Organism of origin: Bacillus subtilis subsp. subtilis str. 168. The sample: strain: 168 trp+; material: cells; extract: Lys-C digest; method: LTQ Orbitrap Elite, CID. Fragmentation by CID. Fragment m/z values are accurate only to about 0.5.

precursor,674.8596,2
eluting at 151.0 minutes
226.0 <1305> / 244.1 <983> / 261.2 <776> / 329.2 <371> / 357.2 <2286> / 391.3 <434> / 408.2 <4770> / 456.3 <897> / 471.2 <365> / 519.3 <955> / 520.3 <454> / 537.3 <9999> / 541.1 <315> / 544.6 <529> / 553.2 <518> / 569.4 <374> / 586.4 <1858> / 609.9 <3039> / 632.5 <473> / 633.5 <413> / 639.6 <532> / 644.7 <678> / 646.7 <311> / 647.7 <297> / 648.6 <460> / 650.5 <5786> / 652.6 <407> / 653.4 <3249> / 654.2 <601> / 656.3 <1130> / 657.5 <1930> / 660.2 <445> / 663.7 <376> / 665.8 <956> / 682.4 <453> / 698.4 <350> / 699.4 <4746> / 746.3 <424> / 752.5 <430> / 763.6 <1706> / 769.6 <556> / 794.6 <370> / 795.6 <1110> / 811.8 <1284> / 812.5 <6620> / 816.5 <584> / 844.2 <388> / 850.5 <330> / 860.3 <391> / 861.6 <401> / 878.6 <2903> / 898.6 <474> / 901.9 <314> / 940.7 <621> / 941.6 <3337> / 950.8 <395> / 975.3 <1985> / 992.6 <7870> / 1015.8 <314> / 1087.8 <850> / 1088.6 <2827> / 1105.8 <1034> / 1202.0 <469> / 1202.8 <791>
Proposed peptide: (+43.01)-SLLNDILEFNK - 90%
Elemental formula: C60H97N15O20; Calculated monoisotopic mass: 1347.7034 Da; Precursor mass error: +0.9 ppm; Matched intensity: 73%; Bond coverage: 10 of 10; From protein: Putative carbonic anhydrase YtiB (ytiB, O34872); Protein's organism: Bacillus subtilis; Observed mass: 1347.705 Da; Order not shown by the fragments: none
What each peak is: 244.1 [b2]; 261.2 [y2]; 357.2 [b3]; 391.3 [y3-17]; 408.2 [y3]; 471.2 [b4]; 519.3 [y4-18]; 537.3 [y4]; 569.4 [b5-17]; 586.4 [b5]; 609.9 [y10^2+]; 632.5 [y5-18]; 650.5 [y5]; 665.8 [parent-18^2+]; 682.4 [b6-17]; 699.4 [b6]; 763.6 [y6]; 794.6 [b7-18]; 795.6 [b7-17]; 812.5 [b7]; 861.6 [y7-17]; 878.6 [y7]; 941.6 [b8]; 992.6 [y8]; 1088.6 [b9]; 1105.8 [y9]; 1202.8 [b10]